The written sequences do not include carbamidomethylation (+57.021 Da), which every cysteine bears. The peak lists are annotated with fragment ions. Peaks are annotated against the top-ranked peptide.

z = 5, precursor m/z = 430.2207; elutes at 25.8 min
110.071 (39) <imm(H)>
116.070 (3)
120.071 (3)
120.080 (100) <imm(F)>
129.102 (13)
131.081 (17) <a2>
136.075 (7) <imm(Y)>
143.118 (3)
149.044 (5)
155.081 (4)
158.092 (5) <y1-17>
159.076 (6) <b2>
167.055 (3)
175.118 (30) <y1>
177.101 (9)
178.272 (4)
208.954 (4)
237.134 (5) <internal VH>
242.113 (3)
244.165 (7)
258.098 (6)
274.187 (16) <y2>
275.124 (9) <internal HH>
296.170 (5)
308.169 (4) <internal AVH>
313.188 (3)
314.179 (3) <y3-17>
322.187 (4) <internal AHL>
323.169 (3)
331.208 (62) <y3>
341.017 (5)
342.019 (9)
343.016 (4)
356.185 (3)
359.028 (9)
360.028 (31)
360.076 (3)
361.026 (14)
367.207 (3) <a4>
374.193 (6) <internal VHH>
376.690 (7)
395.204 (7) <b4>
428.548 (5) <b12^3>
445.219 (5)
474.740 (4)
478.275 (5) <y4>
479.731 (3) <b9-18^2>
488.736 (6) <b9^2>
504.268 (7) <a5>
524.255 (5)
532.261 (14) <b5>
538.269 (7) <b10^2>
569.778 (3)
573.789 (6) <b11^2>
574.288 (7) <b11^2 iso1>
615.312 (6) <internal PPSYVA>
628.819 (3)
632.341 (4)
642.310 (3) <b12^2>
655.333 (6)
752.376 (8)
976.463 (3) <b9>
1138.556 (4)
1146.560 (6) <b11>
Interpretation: SAVHHPPSYVAHLASDFGVR
Conf.: 99%
PTMs: none | Formula: C97H143N29O27 | Calculated mass: 2146.0708 Da | Mass error: -1.7 ppm | Intensity explained: 66% | Bonds covered: 11 of 19 | Protein match: Plasminogen activator inhibitor 1 (SERPINE1, P05121)

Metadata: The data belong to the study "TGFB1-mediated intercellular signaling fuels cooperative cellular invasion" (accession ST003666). Source species: Homo sapiens. Conditioned media from leader and follower cultures; label-free LC-MS/MS proteomics on Orbitrap Fusion Lumos, searched against human UniProtKB/Swiss-Prot. Recorded for this sample: material: conditioned medium; strain: follower subpopulation. Protease for the digest: trypsin. Instrument and fragmentation method: Thermo Orbitrap Fusion Lumos Tribrid, HCD.